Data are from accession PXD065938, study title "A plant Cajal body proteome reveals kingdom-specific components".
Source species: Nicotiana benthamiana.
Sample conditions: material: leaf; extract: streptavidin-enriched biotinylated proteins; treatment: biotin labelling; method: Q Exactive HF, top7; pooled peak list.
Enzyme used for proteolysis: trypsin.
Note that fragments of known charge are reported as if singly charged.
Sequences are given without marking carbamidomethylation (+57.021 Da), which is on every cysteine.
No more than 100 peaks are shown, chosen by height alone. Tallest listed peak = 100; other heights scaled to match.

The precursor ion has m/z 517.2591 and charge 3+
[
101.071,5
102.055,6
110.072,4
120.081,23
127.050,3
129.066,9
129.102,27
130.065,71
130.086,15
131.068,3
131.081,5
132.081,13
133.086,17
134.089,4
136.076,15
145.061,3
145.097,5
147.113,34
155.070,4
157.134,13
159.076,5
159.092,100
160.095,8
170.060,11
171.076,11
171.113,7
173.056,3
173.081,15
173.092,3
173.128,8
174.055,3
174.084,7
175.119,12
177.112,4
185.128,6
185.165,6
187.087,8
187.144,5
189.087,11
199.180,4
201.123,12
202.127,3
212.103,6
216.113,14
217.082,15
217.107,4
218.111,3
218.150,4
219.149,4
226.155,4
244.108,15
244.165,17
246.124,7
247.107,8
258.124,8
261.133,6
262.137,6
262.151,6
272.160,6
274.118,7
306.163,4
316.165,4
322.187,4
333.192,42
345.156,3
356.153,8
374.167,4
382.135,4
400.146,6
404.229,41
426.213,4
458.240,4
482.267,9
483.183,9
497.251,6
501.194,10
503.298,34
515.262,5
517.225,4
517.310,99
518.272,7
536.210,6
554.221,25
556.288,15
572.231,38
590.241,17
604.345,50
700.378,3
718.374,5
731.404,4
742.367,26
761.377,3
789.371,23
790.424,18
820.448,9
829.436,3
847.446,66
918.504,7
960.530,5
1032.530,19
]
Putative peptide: TDGSGTALGWTVAWK (confidence 0.99)
Mods: none; Elemental formula: C70H104N18O22; Protein: Streptavidin (P22629); Protein positions: 90-104; Observed mass: 1548.755 Da; Specificity: one end was not made by the enzyme
Annotated peaks:
127.050,GS-H2O internal
129.102,y1-H2O
130.086,y1-NH3
131.081,GT-CO internal
145.061,GS internal
145.097,TA-CO internal
147.113,y1
157.134,AL-CO internal
159.076,GT internal
159.092,Imm-W
160.095,Imm-W isotope
171.113,LG internal
173.056,DG internal
173.092,TA internal
173.128,TV-CO internal
185.128,AL internal
189.087,a2
201.123,TV internal
202.127,TV internal isotope
216.113,GW-CO internal
217.082,b2
244.108,GW internal
258.124,AW internal
272.160,TVA internal
316.165,y2-NH3
333.192,y2
345.156,GWT internal
400.146,b5-H2O
404.229,y3
458.240,LGWT internal
501.194,b6-H2O
503.298,y4
572.231,b7-H2O
590.241,b7
604.345,y5
790.424,y6
829.436,y7-H2O
847.446,y7
960.530,y8